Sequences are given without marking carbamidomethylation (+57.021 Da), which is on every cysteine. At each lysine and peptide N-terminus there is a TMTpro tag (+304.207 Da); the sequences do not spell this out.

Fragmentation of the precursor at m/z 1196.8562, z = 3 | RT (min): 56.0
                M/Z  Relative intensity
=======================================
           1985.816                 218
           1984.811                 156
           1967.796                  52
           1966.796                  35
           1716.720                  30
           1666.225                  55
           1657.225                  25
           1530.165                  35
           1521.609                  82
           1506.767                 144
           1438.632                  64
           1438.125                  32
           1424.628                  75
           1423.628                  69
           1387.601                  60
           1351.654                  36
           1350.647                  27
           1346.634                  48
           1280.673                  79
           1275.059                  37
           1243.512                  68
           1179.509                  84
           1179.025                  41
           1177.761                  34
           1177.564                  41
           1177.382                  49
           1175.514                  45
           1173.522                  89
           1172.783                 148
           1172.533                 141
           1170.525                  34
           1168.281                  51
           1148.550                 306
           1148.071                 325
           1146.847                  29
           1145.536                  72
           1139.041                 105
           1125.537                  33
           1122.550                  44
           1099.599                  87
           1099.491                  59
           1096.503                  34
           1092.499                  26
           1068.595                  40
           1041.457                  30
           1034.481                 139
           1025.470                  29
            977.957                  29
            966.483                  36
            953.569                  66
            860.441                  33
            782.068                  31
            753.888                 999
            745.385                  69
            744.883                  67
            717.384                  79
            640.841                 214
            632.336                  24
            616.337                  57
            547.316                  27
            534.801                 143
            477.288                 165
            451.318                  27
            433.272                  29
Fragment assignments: 451.318 [y1 +K] | 953.569 [y6] | 477.288 [y6 2+] | 1068.595 [y7 +D] | 534.801 [y7 2+] | 1280.673 [y9 +PD] | 640.841 [y9 2+] | 1506.767 [y11 +PE] | 753.888 [y11 2+] | 1034.481 [y16 2+] | 1173.522 [y18 2+ +YD] | 1387.601 [y22 2+] | 1438.125 [y23 2+ +T] | 433.272 [b1 +Q] | 547.316 [b2 +N] | 1041.457 [b6] | 1243.512 [b8 +SD] | 1521.609 [b10 +YD] | 744.883 [y11-H2O 2+] | 1025.470 [y16-H2O 2+] | 616.337 [b3-H3PO4] | 717.384 [b4-H3PO4] | 1145.536 [b8-H3PO4] | 1423.628 [b10-H3PO4] | 1984.811 [b15-H3PO4] | 745.385 [y11-H2O 2+ M+1] | 1424.628 [b10-H3PO4 M+1] | 1438.632 [y23 2+ M+1] | 1985.816 [b15-H3PO4 M+1]
Top candidate: QNS(+79.97)TPESDYDNTACDPEPDDTGSTRK 80% / QNST(+79.97)PESDYDNTACDPEPDDTGSTRK 15%

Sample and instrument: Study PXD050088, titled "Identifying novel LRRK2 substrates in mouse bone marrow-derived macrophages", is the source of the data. Sample organism: Mus musculus. The protease here was trypsin. The measurements used Orbitrap Eclipse as the mass spectrometer and CID for fragmentation.